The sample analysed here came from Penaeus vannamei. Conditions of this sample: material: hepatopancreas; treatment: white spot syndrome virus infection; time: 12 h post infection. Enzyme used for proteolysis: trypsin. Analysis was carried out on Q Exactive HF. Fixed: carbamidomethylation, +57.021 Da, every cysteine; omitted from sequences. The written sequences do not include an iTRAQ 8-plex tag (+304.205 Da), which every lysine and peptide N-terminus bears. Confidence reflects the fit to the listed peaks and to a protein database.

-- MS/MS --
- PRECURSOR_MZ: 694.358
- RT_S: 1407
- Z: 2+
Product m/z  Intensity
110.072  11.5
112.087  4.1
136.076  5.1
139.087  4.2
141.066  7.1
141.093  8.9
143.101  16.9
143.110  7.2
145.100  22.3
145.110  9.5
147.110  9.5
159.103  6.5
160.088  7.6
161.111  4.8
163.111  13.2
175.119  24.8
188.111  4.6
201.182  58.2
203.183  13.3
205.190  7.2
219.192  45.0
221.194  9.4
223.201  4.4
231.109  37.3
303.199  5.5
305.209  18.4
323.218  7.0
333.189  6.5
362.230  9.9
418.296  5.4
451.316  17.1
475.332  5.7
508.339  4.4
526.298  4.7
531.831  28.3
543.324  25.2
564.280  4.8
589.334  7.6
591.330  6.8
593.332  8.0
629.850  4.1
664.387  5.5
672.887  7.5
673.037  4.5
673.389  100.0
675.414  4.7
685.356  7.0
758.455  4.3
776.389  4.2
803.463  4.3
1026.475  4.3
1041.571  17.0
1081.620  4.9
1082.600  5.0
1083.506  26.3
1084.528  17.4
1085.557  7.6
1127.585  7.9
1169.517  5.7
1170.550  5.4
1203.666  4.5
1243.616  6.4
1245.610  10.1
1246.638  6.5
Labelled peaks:
m/z 175.119: y1 +R
m/z 333.189: y3 +AS
m/z 776.389: y8
m/z 1026.475: y10 +SY
m/z 362.230: b1 +G
m/z 685.356: parent-H2O++
m/z 112.087: imm(R-NH3)
m/z 136.076: imm(Y)
Putative peptide: GSYGSGLEASR, 50%
Measured neutral mass: 1386.701 Da